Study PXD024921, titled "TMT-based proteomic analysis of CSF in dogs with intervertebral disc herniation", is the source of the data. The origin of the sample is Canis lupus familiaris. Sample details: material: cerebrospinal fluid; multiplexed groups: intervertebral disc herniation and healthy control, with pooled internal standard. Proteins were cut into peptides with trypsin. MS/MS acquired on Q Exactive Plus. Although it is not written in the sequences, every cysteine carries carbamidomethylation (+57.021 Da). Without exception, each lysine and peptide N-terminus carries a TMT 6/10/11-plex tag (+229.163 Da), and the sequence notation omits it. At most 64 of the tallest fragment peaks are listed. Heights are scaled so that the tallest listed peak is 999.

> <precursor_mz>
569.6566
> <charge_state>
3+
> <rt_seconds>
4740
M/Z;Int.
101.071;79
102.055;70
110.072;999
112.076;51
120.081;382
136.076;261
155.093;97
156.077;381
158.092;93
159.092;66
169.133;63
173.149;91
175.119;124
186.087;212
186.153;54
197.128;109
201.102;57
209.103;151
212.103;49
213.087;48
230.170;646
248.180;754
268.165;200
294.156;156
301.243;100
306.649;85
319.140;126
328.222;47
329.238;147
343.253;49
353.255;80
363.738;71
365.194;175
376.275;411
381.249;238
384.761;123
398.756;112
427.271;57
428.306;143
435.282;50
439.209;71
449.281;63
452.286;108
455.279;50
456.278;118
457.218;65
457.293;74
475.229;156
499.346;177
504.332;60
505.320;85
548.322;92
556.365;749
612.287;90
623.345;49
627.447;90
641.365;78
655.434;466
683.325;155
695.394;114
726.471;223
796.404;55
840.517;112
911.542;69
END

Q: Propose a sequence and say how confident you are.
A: VVAGVANALAHRYH
Assignment confidence: fairly high

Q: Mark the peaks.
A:
- 110.07: imm. H
- 136.08: imm. Y
- 156.08: y1
- 230.17: whole tag
- 301.24: a1
- 319.14: y2
- 329.24: b1
- 428.31: b2
- 499.35: b3
- 556.37: b4
- 655.43: b5
- 726.47: b6
- 840.52: b7
- 911.54: b8

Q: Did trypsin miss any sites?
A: The chain stayed uncut after R12, which makes 1.

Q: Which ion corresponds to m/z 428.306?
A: Identity of m/z 428.306: b2 - the first 2 residues (VV), charge 1+.